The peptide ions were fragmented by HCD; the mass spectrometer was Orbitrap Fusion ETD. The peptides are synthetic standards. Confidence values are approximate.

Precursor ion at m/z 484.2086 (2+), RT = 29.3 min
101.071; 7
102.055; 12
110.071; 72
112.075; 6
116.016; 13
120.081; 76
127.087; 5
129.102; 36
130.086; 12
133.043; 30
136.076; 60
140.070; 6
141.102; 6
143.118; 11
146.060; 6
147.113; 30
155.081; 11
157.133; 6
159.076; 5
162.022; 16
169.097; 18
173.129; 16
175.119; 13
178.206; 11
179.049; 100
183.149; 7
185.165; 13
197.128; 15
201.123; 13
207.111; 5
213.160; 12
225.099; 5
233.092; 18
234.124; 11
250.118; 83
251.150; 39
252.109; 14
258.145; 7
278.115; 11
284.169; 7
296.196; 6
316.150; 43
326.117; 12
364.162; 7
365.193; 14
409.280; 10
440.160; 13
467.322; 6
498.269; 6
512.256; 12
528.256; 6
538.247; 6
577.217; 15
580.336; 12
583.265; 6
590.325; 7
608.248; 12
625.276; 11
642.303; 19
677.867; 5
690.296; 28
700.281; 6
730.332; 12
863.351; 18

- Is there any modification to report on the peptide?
  Yes; carbamidomethylation on C7.

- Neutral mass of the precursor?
  966.403 Da, calculated as (m/z − 1.00728) × 2.

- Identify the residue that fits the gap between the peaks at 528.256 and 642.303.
  Difference 114.047, in line with asparagine (N) (residue mass 114.043).

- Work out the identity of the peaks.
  {"y1 +C(cam)": 179.049, "y2 +F": 326.117, "y3 +N": 440.160, "y4 +H": 577.217, "y5 +L": 690.296, "b2 +NY": 278.115, "b4 +LH": 528.256, "b5 +N": 642.303, "b5-NH3": 625.276, "a2": 250.118, "int. LH": 251.150, "int. HN": 252.109, "int. LHN": 365.193, "int. LHNF": 512.256, "immonium H": 110.071, "immonium F": 120.081, "immonium C(cam)": 133.043, "immonium Y": 136.076}

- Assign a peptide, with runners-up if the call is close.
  {"NYLHNFC(cam)": "99%"}

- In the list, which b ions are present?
  b2, b4 and b5.

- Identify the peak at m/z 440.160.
  The peak at m/z 440.160 is y3: the last 3 residues (NFC), charge 1+.